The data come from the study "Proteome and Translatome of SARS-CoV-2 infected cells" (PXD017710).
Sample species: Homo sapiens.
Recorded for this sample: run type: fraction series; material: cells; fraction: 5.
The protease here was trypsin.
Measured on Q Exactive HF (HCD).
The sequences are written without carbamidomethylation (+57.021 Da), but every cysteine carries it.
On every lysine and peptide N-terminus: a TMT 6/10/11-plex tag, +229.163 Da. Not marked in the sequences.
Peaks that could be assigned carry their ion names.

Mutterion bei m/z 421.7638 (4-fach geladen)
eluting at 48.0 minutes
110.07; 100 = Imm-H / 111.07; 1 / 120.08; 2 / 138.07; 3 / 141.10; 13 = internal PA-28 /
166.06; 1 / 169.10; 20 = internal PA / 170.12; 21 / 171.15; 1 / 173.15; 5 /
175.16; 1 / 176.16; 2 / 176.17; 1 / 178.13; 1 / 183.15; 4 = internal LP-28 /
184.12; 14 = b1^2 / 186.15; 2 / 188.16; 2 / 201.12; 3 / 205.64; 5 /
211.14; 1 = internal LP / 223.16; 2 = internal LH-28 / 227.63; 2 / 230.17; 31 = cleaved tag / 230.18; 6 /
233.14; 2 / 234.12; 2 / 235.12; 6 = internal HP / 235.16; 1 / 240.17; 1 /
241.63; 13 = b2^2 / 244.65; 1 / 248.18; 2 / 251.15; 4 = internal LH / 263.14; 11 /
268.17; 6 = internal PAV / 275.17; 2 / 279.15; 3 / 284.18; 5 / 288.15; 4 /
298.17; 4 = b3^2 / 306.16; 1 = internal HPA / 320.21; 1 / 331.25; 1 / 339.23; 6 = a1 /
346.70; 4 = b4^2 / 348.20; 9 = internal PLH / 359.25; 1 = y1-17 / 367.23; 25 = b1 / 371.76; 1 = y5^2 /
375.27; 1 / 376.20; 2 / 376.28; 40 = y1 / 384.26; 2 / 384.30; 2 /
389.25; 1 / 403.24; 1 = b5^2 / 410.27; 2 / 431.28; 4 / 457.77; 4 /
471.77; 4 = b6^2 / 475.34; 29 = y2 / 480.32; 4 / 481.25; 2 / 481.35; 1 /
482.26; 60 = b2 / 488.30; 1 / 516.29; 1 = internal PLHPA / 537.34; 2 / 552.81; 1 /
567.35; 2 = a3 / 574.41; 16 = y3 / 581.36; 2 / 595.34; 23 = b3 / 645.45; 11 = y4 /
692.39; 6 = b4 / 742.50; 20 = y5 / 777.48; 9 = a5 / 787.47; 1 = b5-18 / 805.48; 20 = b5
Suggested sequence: HDLPLHPAVVK
Match confidence: confident, 99%
Runners-up: none in contention
Elemental formula: C73[13C]8H132N18[15N]2O18
Calculated mass: 1683.0238 Da
Bond coverage: 10 of 10
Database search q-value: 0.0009
Neutral mass: 1683.026 Da